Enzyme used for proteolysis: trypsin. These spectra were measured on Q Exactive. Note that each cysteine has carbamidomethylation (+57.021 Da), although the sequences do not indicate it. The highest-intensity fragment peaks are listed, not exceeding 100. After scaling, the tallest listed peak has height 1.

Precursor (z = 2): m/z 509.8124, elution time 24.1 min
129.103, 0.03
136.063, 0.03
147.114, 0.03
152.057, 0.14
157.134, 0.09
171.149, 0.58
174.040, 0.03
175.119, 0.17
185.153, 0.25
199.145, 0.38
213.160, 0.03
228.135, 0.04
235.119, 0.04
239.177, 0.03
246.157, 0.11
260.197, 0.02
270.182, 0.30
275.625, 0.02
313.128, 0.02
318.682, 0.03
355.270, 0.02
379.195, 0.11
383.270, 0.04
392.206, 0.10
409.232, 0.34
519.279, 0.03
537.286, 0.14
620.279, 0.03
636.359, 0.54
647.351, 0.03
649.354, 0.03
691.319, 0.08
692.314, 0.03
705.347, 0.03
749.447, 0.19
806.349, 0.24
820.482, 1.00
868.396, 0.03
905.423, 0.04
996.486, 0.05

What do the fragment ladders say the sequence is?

In neutral form, the 2+ precursor at m/z 509.8124 has a mass of 1017.610 Da.

y ladder (C-terminus first), start = water + proton (19.018):
y1 175.119: +156.101 = R
y3 409.232: +234.113 = a mass that would fit A + Y, or F + S, or H + P
y4 537.286: +128.054 = Q
y5 636.359: +99.073 = V
y6 749.447: +113.088 = L/I
y7 820.482: +71.035 = A
The last y ion falls 198.14 short of MH+, which corresponds to possibly V + V

b ions in order from the N-terminus, measured from a proton (1.007):
b2 199.145: +198.138 = possibly V + V
b3 270.182: +71.037 = A
b4 383.270: +113.088 = L/I

Putting the steps together: <198.138>ALVQ<234.113>R. This is not a full sequence. I and L are not distinguished.

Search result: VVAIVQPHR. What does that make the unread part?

Gap 198.138 -> VV (198.137)
Gap 234.113 -> PH (234.112)
Total: 1017.608 Da calculated, 1017.610 Da from the precursor.

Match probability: 99%
Annotation: [(175.12, "y(1)"), (409.23, "y(3)"), (537.29, "y(4)"), (636.36, "y(5)"), (318.68, "y(5) 2+"), (749.45, "y(6)"), (820.48, "y(7)"), (199.15, "b(2)"), (270.18, "b(3)"), (383.27, "b(4)"), (392.21, "y(3)-NH3"), (519.28, "y(4)-H2O"), (171.15, "a(2)"), (355.27, "a(4)"), (213.16, "int. IV"), (228.14, "int. VQ"), (235.12, "int. PH")]